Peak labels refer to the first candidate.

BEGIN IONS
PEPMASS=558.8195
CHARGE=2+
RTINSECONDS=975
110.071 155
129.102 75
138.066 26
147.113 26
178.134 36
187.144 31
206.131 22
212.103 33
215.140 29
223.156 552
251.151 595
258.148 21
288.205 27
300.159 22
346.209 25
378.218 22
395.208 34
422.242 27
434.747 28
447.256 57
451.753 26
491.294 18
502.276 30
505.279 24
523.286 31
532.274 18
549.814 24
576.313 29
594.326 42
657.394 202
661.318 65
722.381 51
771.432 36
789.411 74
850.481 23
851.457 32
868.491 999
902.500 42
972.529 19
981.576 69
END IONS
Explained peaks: 288.205 y2, 532.274 y4, 661.318 y5, 789.411 y6, 395.208 y6^2, 902.500 y7, 451.753 y7^2, 502.276 y8^2, 215.140 b2, 187.144 a2, 549.814 prec-H2O^2
Potential peptides:
  LTIKEDEIR	90%
PTMs: none
Formula: C48H85N13O17
Protein's organism: Methanococcus maripaludis
Measured neutral mass: 1115.624 Da
Stretches of unproven order: D6-E7, I8-R9

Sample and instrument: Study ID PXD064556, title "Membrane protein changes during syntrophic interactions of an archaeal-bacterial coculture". Species in the dataset: Nitratidesulfovibrio vulgaris str. Hildenborough and Methanococcus maripaludis S2. Sample details: treatment: monoculture; material: whole cells; medium: CCMA medium, anaerobic, 37 °C; time: stationary phase. Cleaved with trypsin. Fragmentation by HCD; spectra measured on Orbitrap Exploris 480.